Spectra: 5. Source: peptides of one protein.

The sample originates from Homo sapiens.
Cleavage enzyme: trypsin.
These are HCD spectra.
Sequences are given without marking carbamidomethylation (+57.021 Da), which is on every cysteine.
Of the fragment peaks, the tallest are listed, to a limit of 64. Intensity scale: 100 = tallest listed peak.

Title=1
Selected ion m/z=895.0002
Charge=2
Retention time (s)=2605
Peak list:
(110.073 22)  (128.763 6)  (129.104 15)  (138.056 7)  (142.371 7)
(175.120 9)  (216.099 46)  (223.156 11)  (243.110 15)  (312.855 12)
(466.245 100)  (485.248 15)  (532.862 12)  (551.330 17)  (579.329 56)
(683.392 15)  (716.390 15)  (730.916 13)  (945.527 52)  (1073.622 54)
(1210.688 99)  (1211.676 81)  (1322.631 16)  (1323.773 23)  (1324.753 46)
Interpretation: SQIHLHKYVVVYFR (0.99)
Ions assigned: b4 at 466.245; y9 at 1210.688; b5 at 579.329; y8 at 1073.622; y7 at 945.527; b2 at 216.099; y10 at 1323.773; H immonium at 110.073; b6 at 716.390; y5 at 683.392; y11++ at 730.916; y1 at 175.120

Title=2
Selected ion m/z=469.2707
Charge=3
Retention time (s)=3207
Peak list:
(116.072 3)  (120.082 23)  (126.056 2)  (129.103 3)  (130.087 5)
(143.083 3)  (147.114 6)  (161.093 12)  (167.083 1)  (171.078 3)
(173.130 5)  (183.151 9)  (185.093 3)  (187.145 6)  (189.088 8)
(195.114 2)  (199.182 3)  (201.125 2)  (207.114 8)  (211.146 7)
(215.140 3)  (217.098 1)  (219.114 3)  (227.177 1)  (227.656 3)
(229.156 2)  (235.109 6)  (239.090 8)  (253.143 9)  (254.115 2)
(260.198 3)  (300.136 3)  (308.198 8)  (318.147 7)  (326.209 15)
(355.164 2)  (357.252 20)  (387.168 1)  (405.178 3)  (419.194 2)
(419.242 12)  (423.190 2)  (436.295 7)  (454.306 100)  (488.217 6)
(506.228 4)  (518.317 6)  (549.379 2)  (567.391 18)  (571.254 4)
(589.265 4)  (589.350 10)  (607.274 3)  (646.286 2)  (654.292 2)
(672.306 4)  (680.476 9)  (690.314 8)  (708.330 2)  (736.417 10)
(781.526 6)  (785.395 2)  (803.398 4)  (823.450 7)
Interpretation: TSFSTTTLLPPIK (0.99)
Ions assigned: y4 at 454.306; F immonium at 120.082; y3 at 357.252; y5 at 567.391; a2 at 161.093; int. LP-CO at 183.151; y6 at 680.476; int. SF-CO at 207.114; b2 at 189.088; int. LPP at 308.198; y4-H2O at 436.295; int. LP at 211.146; b3-H2O at 318.147; y1 at 147.114; int. TL-CO at 187.145; y7 at 781.526; int. SF at 235.109; y1-NH3 at 130.087; b5-H2O at 506.228; y1-H2O at 129.103; int. LL-CO at 199.182; int. TL at 215.140; y2 at 260.198; b2-H2O at 171.078; b4-H2O at 405.178; y4++ at 227.656; b6-H2O at 607.274; b4 at 423.190; b7-H2O at 708.330; int. PP at 195.114; int. LL at 227.177; int. SF-H2O at 217.098

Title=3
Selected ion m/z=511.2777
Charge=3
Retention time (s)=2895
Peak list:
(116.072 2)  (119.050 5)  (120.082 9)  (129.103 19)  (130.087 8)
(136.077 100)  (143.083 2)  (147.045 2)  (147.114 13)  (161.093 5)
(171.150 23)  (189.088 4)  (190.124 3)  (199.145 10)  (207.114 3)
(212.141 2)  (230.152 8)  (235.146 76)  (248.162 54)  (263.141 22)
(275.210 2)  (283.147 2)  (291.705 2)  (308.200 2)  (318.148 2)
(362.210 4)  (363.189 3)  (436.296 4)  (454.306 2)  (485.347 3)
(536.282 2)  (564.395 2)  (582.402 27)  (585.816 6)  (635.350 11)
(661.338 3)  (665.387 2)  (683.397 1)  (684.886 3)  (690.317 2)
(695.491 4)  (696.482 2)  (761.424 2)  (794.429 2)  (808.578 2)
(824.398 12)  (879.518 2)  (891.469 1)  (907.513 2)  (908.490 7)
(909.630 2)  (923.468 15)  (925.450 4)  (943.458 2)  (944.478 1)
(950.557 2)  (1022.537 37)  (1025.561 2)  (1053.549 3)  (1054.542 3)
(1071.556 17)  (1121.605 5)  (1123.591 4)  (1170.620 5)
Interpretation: YVVVYFREIDTK (0.99)
Ions assigned: Y immonium at 136.077; a2 at 235.146; y2 at 248.162; int. VV-CO at 171.150; b2 at 263.141; y1-H2O at 129.103; y8 at 1071.556; y1 at 147.114; y10++ at 635.350; int. VV at 199.145; F immonium at 120.082; y2-H2O at 230.152; y1-NH3 at 130.087; y7 at 908.490; y9++ at 585.816; y9 at 1170.620; b3 at 362.210; y3 at 363.189; y11++ at 684.886; y8-H2O at 1053.549; y8++ at 536.282; y2-NH3++ at 116.072; y6 at 761.424; y7-NH3 at 891.469

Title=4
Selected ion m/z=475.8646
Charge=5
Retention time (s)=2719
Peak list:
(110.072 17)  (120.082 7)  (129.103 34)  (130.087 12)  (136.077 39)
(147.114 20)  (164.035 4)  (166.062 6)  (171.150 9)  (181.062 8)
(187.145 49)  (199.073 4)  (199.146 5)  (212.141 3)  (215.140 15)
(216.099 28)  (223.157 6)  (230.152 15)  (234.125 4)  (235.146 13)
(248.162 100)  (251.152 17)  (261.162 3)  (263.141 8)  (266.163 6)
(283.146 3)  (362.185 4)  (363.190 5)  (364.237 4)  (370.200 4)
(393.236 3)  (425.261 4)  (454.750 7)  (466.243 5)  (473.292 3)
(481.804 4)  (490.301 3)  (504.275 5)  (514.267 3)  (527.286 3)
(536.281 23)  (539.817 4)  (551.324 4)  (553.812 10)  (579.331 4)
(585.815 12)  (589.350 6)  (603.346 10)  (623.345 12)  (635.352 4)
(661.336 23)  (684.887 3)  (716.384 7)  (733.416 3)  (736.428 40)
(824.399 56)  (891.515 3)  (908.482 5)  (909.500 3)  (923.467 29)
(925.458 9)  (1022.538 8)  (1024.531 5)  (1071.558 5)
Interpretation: SQIHLHKYVVVYFREIDTK (0.99)
Ions assigned: y2 at 248.162; Y immonium at 136.077; y1-H2O at 129.103; b2 at 216.099; y8++ at 536.281; y1 at 147.114; int. IH at 251.152; H immonium at 110.072; y2-H2O at 230.152; int. YV-CO at 235.146; y1-NH3 at 130.087; y9++ at 585.815; b9++ at 553.812; b10++ at 603.346; int. VV-CO at 171.150; int. YV at 263.141; F immonium at 120.082; y7++ at 454.750; b6 at 716.384; int. IH-CO at 223.157; int. HK at 266.163; y3 at 363.190; y7 at 908.482; b4 at 466.243; int. VV at 199.146; b8++ at 504.275; y8 at 1071.558; int. IHL at 364.237; b2-NH3 at 199.073; y10++ at 635.352; b5 at 579.331; int. REID at 514.267; y11++ at 684.887

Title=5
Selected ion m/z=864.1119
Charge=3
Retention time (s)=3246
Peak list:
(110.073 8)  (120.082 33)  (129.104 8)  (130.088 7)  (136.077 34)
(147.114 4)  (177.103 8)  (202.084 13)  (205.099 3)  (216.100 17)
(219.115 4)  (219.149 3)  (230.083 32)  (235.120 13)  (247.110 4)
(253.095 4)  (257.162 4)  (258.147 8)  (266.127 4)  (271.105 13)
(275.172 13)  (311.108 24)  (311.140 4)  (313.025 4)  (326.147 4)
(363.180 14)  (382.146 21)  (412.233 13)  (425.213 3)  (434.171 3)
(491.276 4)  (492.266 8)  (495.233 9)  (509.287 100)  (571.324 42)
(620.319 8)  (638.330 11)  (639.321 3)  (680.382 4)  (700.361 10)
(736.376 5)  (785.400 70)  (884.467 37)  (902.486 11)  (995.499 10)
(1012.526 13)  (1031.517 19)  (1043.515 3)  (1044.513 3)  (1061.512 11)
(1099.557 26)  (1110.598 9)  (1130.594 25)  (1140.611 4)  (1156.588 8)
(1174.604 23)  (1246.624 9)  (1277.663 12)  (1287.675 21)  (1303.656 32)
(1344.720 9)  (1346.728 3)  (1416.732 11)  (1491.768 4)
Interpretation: YM[+15.9949]ALIQHSTIIGFSQVFEPHQK (0.99)
Ions assigned: y4 at 509.287; y6 at 785.400; y7 at 884.467; Y immonium at 136.077; F immonium at 120.082; y11 at 1303.656; y9 at 1099.557; b2 at 311.108; b10 at 1174.604; b3 at 382.146; b11 at 1287.675; int. SQ at 216.100; int. PHQ at 363.180; y3 at 412.233; y2 at 275.172; y8 at 1012.526; int. PH at 235.120; y5 at 638.330; b9 at 1061.512; y12 at 1416.732; y12-NH3++ at 700.361; y8-NH3 at 995.499; y10 at 1246.624; b4 at 495.233; b12 at 1344.720; b10-CH4SO at 1110.598; H immonium at 110.073; b10-H2O at 1156.588; y5-H2O at 620.319; int. GF-CO at 177.103; y2-NH3 at 258.147; y1-H2O at 129.104; y4-NH3 at 492.266; y1-NH3 at 130.088; b6 at 736.376; b13 at 1491.768; y2-H2O at 257.162; y20++ at 1140.611; b2-CH4SO at 247.110; y4-H2O at 491.276; y1 at 147.114; int. QH at 266.127; int. HST at 326.147; b9-H2O iso1 at 1044.513; b9-H2O at 1043.515; int. GF at 205.099

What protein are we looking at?
Interleukin-17 receptor B (IL17RB, Q9NRM6).

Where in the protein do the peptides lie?
YMALIQHSTIIGFSQVFEPHQK (207-228), TSFSTTTLLPPIK (321-333), SQIHLHKYVVVYFR (436-449), SQIHLHKYVVVYFREIDTK (436-454), YVVVYFREIDTK (443-454).

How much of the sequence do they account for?
54 out of 502 residues (11%).